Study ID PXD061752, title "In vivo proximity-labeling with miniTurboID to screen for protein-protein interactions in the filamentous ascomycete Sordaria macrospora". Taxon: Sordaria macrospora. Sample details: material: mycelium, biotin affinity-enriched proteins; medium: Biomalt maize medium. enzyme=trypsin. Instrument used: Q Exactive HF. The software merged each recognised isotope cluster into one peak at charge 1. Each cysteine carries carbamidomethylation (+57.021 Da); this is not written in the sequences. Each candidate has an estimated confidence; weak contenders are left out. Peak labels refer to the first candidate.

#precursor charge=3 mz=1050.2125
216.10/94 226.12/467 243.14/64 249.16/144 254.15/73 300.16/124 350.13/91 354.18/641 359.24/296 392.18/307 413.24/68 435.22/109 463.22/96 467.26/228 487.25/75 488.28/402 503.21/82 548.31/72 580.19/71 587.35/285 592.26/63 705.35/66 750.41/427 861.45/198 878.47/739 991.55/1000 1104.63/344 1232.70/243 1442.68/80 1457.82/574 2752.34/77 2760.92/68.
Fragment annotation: {"internal QS": 216.10, "internal QP": 226.12, "a2": 249.16, "internal DAL": 300.16, "internal YDA": 350.13, "internal QPQ": 354.18, "y3": 359.24, "b3": 392.18, "a4": 435.22, "b4": 463.22, "internal PQQI": 467.26, "y4": 488.28, "y5": 587.35, "b6": 705.35, "y6": 750.41, "b8": 861.45, "y7": 878.47, "y8": 991.55, "y9": 1104.63, "y10": 1232.70, "y12": 1457.82}
Match: LYDALEGVQSELGTSQPQQIIQYVEALR
Assignment confidence: fairly high, 90%
Other candidates: none close
Calculated monoisotopic mass: 3147.6088 Da
Mass error: +2.2 ppm
Share of listed intensity explained: 90%
Bonds covered: 13 of 27
Protein: Ribosomal protein subunit S4 (SMACR_06066, A0A8S8ZKZ9)
Precursor neutral mass: 3147.616 Da
Order taken from the database: L1-D3, L5-E6, G7-V8, Q9-Q16, P17-Q18, A26-R28